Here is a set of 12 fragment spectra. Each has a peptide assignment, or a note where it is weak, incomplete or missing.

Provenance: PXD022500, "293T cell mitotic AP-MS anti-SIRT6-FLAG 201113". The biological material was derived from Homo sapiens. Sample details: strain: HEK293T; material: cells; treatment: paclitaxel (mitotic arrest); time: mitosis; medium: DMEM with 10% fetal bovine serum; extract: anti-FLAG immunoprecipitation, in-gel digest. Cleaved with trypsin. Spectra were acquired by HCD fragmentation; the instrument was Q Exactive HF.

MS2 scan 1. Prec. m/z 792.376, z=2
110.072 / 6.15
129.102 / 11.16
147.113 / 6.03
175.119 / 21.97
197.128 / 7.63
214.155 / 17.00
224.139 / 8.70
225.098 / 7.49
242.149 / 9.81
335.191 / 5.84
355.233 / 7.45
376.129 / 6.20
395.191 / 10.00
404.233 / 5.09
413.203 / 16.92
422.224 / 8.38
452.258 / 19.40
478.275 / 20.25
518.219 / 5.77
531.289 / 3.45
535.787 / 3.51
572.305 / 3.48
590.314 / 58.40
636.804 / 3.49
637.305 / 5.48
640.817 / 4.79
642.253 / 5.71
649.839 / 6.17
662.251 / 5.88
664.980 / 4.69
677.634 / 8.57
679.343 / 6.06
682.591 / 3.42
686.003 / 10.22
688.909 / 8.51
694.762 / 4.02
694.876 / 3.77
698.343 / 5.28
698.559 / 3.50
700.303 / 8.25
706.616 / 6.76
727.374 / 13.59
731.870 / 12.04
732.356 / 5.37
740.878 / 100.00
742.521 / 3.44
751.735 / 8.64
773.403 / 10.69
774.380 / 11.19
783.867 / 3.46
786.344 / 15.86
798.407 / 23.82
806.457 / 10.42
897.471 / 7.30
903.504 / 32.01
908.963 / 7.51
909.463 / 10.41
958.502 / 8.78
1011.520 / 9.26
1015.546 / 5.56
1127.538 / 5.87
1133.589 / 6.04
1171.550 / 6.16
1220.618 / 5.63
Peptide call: none found

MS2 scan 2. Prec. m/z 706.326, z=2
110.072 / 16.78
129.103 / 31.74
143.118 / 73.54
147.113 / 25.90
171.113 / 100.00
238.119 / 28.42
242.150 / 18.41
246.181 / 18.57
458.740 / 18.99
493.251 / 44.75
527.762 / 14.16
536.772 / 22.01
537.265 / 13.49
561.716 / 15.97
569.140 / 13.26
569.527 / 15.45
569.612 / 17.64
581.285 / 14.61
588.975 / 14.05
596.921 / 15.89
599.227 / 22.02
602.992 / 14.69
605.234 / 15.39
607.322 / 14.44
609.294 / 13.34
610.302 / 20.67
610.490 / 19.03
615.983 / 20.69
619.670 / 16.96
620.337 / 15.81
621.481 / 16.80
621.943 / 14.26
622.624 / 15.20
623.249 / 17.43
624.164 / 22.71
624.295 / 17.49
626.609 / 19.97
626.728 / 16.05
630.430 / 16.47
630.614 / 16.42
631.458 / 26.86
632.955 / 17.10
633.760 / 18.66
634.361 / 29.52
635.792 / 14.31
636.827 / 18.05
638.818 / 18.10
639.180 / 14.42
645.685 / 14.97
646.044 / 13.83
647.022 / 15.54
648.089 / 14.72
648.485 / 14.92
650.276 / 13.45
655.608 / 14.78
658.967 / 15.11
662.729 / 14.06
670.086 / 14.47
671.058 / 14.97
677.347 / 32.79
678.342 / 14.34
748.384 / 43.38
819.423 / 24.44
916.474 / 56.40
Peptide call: unidentified

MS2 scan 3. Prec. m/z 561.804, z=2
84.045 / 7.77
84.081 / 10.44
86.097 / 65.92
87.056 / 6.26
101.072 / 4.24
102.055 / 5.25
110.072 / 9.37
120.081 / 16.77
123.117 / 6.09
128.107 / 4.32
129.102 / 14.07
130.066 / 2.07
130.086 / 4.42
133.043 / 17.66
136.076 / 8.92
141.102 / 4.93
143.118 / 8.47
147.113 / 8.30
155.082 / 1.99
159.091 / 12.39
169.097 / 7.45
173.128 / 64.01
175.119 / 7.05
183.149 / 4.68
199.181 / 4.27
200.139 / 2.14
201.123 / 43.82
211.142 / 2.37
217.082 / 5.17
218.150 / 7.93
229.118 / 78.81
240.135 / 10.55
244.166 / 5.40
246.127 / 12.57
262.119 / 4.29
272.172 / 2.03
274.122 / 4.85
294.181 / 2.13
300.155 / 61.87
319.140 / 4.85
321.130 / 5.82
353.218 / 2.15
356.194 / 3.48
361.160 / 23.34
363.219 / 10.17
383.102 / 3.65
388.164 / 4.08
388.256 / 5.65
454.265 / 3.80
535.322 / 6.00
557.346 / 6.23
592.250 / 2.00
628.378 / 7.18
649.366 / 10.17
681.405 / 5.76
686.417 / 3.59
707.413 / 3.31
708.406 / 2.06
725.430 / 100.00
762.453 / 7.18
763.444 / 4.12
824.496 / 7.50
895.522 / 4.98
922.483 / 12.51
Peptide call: unassigned

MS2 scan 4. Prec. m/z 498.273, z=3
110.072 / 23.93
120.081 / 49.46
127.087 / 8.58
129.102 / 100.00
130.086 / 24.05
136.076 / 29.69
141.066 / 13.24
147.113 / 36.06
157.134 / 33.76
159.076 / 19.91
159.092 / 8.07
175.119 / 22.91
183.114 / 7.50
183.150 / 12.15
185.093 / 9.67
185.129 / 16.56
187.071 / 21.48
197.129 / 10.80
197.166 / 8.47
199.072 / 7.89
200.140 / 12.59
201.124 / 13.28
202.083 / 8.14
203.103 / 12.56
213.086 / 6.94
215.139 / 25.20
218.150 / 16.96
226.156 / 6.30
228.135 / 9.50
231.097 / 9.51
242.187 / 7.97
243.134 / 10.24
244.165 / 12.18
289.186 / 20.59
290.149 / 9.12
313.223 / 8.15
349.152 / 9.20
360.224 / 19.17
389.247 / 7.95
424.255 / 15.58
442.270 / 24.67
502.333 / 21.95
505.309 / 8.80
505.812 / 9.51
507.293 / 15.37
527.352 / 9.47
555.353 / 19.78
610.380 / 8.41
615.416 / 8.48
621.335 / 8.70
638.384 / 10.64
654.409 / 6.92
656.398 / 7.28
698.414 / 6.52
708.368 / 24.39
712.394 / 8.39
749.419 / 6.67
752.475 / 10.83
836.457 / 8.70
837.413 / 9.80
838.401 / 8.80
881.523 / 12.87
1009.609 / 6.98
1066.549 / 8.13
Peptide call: unassigned

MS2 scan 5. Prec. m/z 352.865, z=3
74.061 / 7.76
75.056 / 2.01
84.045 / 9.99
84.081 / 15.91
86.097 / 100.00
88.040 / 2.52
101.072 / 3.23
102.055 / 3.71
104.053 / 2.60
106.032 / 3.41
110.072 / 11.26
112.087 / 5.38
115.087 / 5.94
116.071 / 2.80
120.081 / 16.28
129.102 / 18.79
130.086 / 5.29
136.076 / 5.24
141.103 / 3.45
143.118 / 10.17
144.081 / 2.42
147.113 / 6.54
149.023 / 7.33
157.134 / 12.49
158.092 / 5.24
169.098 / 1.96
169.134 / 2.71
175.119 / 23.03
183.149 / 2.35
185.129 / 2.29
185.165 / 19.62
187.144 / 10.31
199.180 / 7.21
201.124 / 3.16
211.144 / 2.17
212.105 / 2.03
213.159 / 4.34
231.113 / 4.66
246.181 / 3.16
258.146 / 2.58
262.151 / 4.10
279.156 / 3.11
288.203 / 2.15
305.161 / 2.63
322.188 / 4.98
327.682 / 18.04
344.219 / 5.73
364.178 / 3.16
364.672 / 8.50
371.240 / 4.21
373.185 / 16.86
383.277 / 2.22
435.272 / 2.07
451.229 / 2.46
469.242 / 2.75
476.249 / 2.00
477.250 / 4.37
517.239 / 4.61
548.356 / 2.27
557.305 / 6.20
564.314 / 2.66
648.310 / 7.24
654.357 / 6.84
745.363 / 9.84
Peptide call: no peptide assigned

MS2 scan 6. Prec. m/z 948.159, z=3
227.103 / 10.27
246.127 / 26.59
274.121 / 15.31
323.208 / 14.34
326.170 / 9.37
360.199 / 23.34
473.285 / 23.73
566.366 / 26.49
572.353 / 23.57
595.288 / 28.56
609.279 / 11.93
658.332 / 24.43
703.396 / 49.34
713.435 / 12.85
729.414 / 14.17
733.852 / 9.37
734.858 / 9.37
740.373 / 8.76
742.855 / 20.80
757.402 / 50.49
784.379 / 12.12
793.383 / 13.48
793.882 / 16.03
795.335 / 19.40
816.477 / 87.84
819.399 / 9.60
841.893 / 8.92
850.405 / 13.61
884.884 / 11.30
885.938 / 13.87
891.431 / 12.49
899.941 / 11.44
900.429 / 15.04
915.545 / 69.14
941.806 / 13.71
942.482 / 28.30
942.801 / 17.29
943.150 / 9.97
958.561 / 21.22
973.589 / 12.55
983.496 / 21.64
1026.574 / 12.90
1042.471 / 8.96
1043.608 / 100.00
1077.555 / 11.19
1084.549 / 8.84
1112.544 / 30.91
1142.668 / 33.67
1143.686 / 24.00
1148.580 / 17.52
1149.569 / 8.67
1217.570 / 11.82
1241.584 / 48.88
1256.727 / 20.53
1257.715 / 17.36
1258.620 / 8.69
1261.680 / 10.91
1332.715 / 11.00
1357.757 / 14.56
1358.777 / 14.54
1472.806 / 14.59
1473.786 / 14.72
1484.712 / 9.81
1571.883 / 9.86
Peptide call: not identified

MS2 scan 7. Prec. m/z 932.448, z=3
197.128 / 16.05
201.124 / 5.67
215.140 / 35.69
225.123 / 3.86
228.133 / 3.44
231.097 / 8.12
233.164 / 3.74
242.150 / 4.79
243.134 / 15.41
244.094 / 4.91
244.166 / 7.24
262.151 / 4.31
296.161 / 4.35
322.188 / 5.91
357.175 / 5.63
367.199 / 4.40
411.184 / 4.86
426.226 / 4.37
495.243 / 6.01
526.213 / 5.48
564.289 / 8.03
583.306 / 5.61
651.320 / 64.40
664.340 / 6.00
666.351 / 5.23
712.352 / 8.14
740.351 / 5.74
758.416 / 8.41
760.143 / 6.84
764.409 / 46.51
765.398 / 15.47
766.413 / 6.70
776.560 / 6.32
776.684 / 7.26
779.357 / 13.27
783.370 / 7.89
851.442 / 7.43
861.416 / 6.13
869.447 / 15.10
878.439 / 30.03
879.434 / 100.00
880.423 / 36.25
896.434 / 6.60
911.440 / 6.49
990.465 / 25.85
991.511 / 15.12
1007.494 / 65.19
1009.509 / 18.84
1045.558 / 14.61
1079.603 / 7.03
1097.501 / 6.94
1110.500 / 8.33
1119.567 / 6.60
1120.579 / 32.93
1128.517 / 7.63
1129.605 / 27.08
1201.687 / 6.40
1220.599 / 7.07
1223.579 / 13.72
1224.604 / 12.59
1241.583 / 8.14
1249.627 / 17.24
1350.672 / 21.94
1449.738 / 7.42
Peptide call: unassigned

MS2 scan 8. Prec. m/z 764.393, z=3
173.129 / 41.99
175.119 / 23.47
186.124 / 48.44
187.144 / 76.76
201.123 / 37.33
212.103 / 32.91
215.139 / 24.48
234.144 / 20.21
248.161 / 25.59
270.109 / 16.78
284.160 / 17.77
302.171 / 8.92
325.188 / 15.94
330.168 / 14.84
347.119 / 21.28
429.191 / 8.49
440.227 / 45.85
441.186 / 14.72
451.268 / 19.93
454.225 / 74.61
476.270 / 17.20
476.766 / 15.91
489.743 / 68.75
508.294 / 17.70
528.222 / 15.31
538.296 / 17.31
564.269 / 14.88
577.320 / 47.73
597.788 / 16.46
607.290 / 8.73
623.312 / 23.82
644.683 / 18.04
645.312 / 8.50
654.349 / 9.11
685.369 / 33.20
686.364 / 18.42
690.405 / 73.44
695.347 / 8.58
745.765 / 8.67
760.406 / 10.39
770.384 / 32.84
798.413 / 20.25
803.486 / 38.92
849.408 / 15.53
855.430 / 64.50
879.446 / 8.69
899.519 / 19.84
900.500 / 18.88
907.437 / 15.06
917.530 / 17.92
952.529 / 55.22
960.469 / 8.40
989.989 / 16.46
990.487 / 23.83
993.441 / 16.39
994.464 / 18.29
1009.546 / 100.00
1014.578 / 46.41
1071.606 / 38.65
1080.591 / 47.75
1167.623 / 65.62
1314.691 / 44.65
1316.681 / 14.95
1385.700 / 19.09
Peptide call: no confident match

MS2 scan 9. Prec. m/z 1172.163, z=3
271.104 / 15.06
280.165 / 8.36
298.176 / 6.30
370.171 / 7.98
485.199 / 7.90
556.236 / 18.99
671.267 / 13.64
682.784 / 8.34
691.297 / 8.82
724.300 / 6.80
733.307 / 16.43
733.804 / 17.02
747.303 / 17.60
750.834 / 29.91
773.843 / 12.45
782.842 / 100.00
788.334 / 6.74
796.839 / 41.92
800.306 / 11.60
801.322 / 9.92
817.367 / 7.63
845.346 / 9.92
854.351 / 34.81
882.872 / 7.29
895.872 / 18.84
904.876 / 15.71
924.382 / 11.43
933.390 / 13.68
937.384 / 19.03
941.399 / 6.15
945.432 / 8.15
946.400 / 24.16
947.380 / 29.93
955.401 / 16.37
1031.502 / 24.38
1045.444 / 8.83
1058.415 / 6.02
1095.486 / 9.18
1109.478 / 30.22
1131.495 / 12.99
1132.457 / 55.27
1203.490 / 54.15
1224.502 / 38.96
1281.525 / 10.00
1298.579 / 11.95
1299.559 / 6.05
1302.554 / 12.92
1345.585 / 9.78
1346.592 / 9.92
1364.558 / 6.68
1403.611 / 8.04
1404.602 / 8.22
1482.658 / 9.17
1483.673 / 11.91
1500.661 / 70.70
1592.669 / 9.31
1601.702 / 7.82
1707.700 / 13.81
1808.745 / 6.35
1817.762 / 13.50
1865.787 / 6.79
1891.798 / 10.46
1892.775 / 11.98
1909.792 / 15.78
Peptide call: unidentified

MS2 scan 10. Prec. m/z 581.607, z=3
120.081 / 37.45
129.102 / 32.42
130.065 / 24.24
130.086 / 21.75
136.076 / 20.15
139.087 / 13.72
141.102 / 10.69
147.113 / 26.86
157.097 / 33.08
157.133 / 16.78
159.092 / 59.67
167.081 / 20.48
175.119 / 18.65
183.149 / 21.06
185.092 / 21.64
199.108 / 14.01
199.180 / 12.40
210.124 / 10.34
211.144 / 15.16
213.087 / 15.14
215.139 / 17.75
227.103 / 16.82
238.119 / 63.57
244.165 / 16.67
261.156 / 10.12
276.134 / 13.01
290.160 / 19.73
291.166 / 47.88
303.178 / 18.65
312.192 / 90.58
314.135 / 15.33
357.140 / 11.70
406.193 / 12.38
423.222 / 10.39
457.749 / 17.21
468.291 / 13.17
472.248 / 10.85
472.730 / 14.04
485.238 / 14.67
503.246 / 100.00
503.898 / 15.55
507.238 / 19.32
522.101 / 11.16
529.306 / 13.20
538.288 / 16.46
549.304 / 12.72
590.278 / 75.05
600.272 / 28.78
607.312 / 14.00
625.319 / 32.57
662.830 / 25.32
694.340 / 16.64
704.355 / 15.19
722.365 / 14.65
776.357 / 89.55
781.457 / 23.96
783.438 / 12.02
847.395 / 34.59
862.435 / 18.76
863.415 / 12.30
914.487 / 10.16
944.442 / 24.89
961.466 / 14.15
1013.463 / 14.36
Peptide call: no peptide assigned

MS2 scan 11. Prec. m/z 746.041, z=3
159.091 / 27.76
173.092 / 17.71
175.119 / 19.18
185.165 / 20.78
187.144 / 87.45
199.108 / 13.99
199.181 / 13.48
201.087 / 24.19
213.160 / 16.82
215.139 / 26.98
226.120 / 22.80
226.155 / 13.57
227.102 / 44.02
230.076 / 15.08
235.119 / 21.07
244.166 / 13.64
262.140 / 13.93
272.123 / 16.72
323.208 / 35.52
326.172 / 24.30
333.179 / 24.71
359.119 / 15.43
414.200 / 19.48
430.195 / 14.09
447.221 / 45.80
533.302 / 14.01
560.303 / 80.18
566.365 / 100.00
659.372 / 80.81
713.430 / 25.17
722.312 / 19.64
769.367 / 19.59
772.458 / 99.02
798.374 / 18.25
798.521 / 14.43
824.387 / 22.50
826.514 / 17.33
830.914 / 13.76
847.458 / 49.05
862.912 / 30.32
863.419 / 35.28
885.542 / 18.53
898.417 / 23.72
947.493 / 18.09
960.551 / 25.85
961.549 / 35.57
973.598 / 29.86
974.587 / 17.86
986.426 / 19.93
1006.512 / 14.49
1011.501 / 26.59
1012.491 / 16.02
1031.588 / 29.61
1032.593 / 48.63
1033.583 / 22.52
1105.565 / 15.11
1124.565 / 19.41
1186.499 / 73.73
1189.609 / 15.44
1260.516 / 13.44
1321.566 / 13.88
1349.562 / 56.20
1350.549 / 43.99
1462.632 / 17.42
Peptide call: unassigned

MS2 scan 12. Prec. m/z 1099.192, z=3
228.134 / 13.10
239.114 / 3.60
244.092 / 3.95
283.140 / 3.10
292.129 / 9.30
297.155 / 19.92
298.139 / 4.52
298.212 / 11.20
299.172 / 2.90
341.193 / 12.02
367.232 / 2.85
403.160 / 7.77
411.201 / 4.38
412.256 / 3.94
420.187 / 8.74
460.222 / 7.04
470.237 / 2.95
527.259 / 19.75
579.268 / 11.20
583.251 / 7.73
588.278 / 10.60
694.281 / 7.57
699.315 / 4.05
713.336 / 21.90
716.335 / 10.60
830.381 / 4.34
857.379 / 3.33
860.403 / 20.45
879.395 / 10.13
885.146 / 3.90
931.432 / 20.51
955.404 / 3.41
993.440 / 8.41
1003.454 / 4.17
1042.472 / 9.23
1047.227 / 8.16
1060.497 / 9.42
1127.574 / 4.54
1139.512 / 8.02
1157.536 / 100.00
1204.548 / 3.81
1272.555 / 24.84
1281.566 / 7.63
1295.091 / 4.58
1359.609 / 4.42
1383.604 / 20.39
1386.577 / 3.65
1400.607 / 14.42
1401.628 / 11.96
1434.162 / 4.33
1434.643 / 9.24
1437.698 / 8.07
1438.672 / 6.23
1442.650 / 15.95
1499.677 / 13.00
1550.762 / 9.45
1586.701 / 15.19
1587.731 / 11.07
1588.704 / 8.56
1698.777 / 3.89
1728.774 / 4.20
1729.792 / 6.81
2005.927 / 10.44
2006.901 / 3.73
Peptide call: not identified